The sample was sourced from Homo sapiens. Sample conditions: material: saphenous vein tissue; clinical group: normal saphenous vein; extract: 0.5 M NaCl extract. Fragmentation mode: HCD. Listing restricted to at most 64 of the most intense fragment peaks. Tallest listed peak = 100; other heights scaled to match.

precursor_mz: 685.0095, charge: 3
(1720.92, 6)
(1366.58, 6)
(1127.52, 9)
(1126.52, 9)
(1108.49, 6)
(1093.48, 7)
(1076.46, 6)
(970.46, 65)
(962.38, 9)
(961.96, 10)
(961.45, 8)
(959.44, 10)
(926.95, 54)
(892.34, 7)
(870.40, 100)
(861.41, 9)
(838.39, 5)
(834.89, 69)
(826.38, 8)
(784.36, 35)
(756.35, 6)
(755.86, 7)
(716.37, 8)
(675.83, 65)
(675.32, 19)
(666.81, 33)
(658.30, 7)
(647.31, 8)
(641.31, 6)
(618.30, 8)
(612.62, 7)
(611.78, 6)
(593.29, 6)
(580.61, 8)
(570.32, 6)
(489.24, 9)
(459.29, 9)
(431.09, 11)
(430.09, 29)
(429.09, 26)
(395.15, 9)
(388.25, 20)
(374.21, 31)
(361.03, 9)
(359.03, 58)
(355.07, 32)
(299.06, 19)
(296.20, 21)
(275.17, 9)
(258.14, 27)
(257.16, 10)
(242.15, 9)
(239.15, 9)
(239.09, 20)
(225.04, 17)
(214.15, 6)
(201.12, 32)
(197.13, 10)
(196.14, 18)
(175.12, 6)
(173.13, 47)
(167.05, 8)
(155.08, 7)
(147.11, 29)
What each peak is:
- y1 +R, 175.12
- y3 +QA, 374.21
- y4 +D, 489.24
- y6 +NL, 716.37
- y9 +GGE, 959.44
- y13²⁺, 755.86
- y14²⁺ +G, 784.36
- y15²⁺ +T, 834.89
- y16²⁺ +A, 870.40
- y16³⁺, 580.61
- y17²⁺ +L, 926.95
- y17³⁺, 618.30
- y18²⁺ +S, 970.46
- y18³⁺, 647.31
- b2 +IS, 201.12
- y15-NH3²⁺, 826.38
- y16-H2O²⁺, 861.41
- y18-H2O²⁺, 961.45
- y18-NH3²⁺, 961.96
- b3-H2O, 296.20
- a2, 173.13
First choice: ISLATGHREEGGENLDQAR
How sure: very high, 99%
Not ruled out: n/a
Formula: C83H137N29O32; Monoisotopic mass: 2051.9984 Da; Precursor mass error: +4.0 ppm; Explained intensity: 47%; From protein: Annexin A6 (ANXA6, P08133); Position in protein: 502-520; Organism: Homo sapiens; Residues the ladder does not order: H7-E10, G11-E13, N14-L15, Q17-A18